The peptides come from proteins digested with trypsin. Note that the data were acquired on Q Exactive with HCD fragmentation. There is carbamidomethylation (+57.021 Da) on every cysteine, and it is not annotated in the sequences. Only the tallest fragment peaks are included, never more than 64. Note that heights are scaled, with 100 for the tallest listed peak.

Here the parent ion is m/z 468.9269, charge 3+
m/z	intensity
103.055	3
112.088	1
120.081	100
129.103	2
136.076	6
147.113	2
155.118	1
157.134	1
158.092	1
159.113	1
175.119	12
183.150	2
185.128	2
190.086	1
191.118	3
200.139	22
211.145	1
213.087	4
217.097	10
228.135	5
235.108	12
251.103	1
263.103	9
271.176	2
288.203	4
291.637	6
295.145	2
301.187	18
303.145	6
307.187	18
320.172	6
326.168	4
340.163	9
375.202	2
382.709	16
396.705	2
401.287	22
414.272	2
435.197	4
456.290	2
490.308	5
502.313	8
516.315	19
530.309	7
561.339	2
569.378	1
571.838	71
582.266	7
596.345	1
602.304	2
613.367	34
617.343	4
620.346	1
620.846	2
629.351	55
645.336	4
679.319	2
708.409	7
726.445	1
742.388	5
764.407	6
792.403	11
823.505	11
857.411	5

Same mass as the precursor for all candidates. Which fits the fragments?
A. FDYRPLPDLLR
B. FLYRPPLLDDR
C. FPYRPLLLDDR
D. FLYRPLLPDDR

Option A.

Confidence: 99%
Peak labels: 175.119 is y_1; 288.203 is y_2; 401.287 is y_3; 516.315 is y_4; 613.367 is y_5; 307.187 is y_5^2; 726.445 is y_6; 823.505 is y_7; 490.308 is y_8^2; 571.838 is y_9^2; 629.351 is y_10^2; 263.103 is b_2; 582.266 is b_4; 291.637 is b_4^2; 679.319 is b_5; 340.163 is b_5^2; 792.403 is b_6; 396.705 is b_6^2; 158.092 is y_1-17; 271.176 is y_2-17; 596.345 is y_5-17; 620.346 is y_10-18^2; 235.108 is a_2; 764.407 is a_6; 183.150 is internal-PL-28; 211.145 is internal-PL; 213.087 is internal-PD; 320.172 is internal-YR; 435.197 is internal-DYR; 530.309 is internal-YRPL; 112.088 is immonium R-17; 120.081 is immonium F; 136.076 is immonium Y